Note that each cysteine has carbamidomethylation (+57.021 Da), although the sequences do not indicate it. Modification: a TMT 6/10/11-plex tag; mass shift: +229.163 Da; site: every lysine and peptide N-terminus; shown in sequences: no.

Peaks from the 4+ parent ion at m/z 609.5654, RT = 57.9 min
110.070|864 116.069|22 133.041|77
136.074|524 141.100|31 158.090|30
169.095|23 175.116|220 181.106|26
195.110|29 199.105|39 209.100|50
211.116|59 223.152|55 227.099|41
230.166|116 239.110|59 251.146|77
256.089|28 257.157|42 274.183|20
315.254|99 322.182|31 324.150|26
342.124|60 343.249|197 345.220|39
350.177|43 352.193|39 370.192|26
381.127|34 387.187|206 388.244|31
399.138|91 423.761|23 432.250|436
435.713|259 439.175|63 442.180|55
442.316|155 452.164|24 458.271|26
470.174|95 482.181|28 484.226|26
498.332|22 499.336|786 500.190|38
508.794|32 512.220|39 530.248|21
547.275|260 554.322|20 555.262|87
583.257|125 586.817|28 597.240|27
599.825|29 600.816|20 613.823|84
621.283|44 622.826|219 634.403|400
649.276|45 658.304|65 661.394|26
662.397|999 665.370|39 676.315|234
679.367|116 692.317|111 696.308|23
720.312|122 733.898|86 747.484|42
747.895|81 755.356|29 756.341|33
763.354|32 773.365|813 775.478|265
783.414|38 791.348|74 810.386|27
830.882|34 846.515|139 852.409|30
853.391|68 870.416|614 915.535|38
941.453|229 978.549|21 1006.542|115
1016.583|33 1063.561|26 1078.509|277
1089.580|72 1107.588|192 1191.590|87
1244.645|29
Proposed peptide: IVGYIACTHLHAPPEDSAVR (prob. 0.99)
Explained intensity: 88% | Cleavages seen: 19 of 19 | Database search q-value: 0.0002 | Protein: Sphingomyelin phosphodiesterase 3 (Smpd3, Q9JJY3) | Protein positions: 451-470 | Organism: Mus musculus | Stretches of unproven order: none
Peaks accounted for: 662.397 (b4) | 110.070 (imm H) | 773.365 (y7) | 499.336 (b3) | 870.416 (y8) | 136.074 (imm Y) | 432.250 (y4) | 634.403 (a4) | 1078.509 (y10) | 775.478 (b5) | 547.275 (y5) | 435.713 (y8²⁺) | 676.315 (y6) | 941.453 (y9) | 175.116 (y1) | 622.826 (b9²⁺) | 387.187 (y7²⁺) | 343.249 (b1) | 1107.588 (b8) | 442.316 (b2) | 846.515 (b6) | 679.367 (b10²⁺) | 230.166 (tag ion) | 1006.542 (b7) | 315.254 (a1) | 470.174 (internal-ACTH) | 399.138 (internal-CTH) | 1191.590 (y11) | 613.823 (b9-H2O²⁺) | 747.895 (b11²⁺) | 133.041 (imm C(cam)) | 251.146 (internal-HL) | 1089.580 (b8-H2O) | 853.391 (y8-NH3) | 658.304 (y6-H2O) | 439.175 (internal-PPED) | 342.124 (internal-PED) | 211.116 (internal-TH-CO) | 239.110 (internal-TH) | 223.152 (internal-HL-CO) | 209.100 (internal-HA) | 747.484 (a5) | 257.157 (y2-NH3) | 227.099 (internal-PE) | 512.220 (internal-CTHL) | 199.105 (internal-PE-CO) | 345.220 (y3) | 352.193 (internal-THL) | 783.414 (b12²⁺) | 500.190 (internal-PEDSA) | 381.127 (internal-CTH-H2O) | 830.882 (y15²⁺) | 756.341 (y7-NH3) | 141.100 (internal-AP-CO) | 322.182 (internal-LHA) | 852.409 (y8-H2O) | 158.090 (y1-NH3) | 1244.645 (b9) | 755.356 (y7-H2O) | 195.110 (internal-PP) | 597.240 (internal-PPEDSA) | 181.106 (internal-HA-CO) | 324.150 (internal-PPE) | 169.095 (internal-AP) | 978.549 (a7) | 530.248 (y5-NH3) | 274.183 (y2)

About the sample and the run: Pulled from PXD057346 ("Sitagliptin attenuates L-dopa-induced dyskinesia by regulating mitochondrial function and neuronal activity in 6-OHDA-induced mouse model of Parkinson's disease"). Sample source (organism): Mus musculus. Sample conditions: run type: fraction series; material: striatum; mixed conditions: vehicle + L-dopa and sitagliptin + L-dopa; fraction: fraction 11. Proteins were subjected to digestion with trypsin. The measurements used Orbitrap Exploris 240 as the mass spectrometer and HCD for fragmentation.